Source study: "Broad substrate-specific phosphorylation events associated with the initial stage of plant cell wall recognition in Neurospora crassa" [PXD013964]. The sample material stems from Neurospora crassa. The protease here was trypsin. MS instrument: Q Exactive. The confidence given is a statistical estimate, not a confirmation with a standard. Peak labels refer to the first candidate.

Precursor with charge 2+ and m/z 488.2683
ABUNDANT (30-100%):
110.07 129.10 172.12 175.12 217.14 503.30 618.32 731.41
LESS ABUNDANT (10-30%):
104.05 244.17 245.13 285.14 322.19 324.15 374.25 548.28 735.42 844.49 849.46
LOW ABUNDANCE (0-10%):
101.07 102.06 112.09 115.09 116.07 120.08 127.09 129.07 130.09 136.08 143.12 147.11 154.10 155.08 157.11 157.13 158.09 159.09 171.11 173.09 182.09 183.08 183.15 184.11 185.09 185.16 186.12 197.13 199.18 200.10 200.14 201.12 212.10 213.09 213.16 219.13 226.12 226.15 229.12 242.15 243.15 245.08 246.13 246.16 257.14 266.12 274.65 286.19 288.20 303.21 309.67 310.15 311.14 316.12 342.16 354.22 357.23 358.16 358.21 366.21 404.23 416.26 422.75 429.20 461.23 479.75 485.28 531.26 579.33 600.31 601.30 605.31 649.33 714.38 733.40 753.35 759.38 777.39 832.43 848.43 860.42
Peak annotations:
102.06,imm. E
104.05,imm. M
112.09,imm. R-NH3
157.11,y1-H2O
158.09,y1-NH3
175.12,y1
200.14,int. AK
201.12,int. ID-CO
217.14,a2
229.12,int. ID
243.15,y4-H2O++
245.08,int. DE
245.13,b2
286.19,y2-NH3
303.21,y2
309.67,y5++
316.12,int. DEA
357.23,y3-NH3
358.16,int. IDE
358.21,b3
366.21,y6++
374.25,y3
422.75,y7++
429.20,int. IDEA
485.28,y4-H2O
503.30,y4
600.31,y5-H2O
618.32,y5
714.38,y6-NH3
731.41,y6
844.49,y7
Sequences that fit:
- MIIDEAKR (99%)
PTMs: none | Elemental formula: C41H74N12O13S | Precursor error: +0.1 ppm | Explained intensity: 50% | Cleavages seen: 7 of 7 | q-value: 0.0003 | Protein's organism: Neurospora crassa | Measured neutral mass: 974.522 Da